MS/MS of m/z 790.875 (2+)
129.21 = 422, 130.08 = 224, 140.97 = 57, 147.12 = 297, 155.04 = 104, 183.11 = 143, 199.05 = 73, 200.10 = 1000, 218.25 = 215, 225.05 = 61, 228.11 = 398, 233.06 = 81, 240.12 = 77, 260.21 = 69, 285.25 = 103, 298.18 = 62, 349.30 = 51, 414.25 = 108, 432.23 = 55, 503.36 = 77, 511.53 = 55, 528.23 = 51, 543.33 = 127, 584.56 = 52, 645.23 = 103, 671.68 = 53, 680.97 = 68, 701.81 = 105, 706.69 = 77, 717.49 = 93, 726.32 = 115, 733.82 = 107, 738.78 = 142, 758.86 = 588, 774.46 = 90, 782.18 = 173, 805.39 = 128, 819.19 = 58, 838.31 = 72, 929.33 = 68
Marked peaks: y1 +K (147.12), y2 +A (218.25), y3 +M (349.30), y7 (838.31), y10^2 +SEI (584.56), y13^2 +LGE (733.82), b2 +NL (228.11), b3 +G (285.25), b4 +E (414.25), b10^2 (543.33), y1-H2O (129.21), b7-NH3 (726.32), a2 (200.10), prec-H2O^2 (782.18)
Ranked matches:
1. NLGESEIRDAM[Oxidation]MAK - fairly confident, 85%
2. NLGESEIRDAMM[Oxidation]AK - doubtful, 10%
Calculated mass: 1579.7334 Da
Matched intensity: 54%
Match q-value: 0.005
Observed mass: 1579.735 Da

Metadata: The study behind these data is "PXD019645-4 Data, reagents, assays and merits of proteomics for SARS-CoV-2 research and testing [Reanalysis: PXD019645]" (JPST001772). The proteins underwent trypsin digestion. Source instrument: Orbitrap Fusion Lumos. Fragment m/z values are accurate only to about 0.5.